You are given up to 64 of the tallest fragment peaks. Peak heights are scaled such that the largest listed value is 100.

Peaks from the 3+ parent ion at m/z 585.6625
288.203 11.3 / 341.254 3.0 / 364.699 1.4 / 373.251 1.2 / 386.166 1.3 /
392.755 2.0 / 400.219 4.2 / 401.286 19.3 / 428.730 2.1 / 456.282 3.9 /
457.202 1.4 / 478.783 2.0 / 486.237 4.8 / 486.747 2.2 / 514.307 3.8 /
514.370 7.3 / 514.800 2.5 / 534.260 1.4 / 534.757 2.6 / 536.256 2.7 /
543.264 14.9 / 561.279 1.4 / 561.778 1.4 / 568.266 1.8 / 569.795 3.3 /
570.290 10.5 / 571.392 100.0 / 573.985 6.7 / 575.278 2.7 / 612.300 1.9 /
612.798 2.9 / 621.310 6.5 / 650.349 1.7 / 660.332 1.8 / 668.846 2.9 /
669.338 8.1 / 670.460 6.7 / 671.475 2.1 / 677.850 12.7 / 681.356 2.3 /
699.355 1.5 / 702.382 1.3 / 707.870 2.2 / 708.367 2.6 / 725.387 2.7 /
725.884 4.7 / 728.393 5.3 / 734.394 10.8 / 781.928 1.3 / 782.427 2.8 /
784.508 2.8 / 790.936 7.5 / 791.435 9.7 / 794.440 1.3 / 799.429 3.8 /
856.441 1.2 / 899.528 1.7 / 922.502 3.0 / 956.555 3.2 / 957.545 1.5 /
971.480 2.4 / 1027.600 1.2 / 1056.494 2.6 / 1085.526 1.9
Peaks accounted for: 288.203 -> y2, 341.254 -> b3, 364.699 -> b7^2, 386.166 -> internal GDNV, 392.755 -> y7^2, 400.219 -> b8^2, 401.286 -> y3, 428.730 -> b9^2, 456.282 -> b4, 478.783 -> y9^2, 486.237 -> b10^2, 514.370 -> y4, 534.260 -> b11-H2O^2, 534.757 -> b11-NH3^2, 543.264 -> b11^2, 571.392 -> y5, 612.300 -> b13-H2O^2, 612.798 -> b13-NH3^2, 621.310 -> b13^2, 650.349 -> y13^2, 668.846 -> b14-H2O^2, 669.338 -> b14-NH3^2, 670.460 -> y6, 677.850 -> b14^2, 699.355 -> y14-NH3^2, 707.870 -> y14^2, 708.367 -> y14^2 isotope, 725.387 -> b15-H2O^2, 725.884 -> b15-NH3^2, 728.393 -> b7, 734.394 -> b15^2, 781.928 -> b16-H2O^2, 782.427 -> b16-NH3^2, 784.508 -> y7, 790.936 -> b16^2, 791.435 -> b16^2 isotope, 799.429 -> b8, 899.528 -> y8, 956.555 -> y9, 971.480 -> b10, 1027.600 -> y10, 1085.526 -> b11
Leading candidate: KVLDSGQAGDNVGLLLR (0.99)
PTMs: none | Molecular formula: C75H131N23O25 | Backbone bonds with an ion: 12 of 16 | Order not fixed by the main ion series: K1-L3, S5-Q7

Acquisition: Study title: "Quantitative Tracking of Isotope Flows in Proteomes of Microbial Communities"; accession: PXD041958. The study develops a proteomic stable isotope probing method that identifies and quantifies 15N incorporation into thousands of proteins from microbial community samples. It was validated with acid mine drainage biofilm standards of known 15N enrichment and then used to follow 15N flow from established into regrowing biofilms over time. These runs are repeat injections of one dynamic SIP sample at the first time point. Sample conditions: organism: acid mine drainage microbial community; material: biofilm; time: time point 0; setting: laboratory bioreactor, 40 °C, aerobic. Peptides were produced with trypsin as the protease. Recorded with CID fragmentation (instrument: LTQ Orbitrap Velos).